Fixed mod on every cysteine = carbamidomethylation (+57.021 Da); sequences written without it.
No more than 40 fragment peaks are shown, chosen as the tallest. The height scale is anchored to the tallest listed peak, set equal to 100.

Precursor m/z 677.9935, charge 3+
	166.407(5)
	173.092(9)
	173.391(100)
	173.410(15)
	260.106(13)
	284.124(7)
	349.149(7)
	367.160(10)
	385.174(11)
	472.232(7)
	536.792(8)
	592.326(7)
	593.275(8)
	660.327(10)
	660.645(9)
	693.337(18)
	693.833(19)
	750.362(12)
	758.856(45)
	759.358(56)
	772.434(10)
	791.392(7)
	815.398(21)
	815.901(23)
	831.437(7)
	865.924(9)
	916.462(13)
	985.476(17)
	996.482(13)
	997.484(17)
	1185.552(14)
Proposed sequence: EATTIMTVAEGHAEWVMR (good)
Modified residues: none | Molecular formula: C87H138N24O28S2 | Theoretical neutral mass: 2030.9554 Da | Explained intensity: 50%
Identified fragments: 791.392 y6 | 985.476 y8 | 1185.552 y10 | 593.275 y10²⁺ | 693.337 y12²⁺ | 758.856 y13²⁺ | 815.398 y14²⁺ | 865.924 y15²⁺ | 284.124 b3-H2O | 385.174 b4-H2O | 173.092 a2 | 693.833 y12²⁺ iso1 | 759.358 y13²⁺ iso1 | 815.901 y14²⁺ iso1

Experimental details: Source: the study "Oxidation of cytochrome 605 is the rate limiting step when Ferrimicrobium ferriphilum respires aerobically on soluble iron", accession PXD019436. The sample was prepared from Ferrimicrobium acidiphilum DSM 19497. Cells lysed in 1% SDS with sonication, reduced with TCEP, alkylated with iodoacetamide, chloroform-methanol precipitated, trypsin digested, SepPak cleaned, basic reverse phase fractionated into 12 fractions; nano C18 LC on Orbitrap Fusion, DDA HCD. Sample conditions: run type: fraction series; strain: DSM 19497; material: cells; fraction: basic reverse phase fraction 10. Enzyme used for proteolysis: trypsin. Fragmentation: HCD; instrument: Orbitrap Fusion.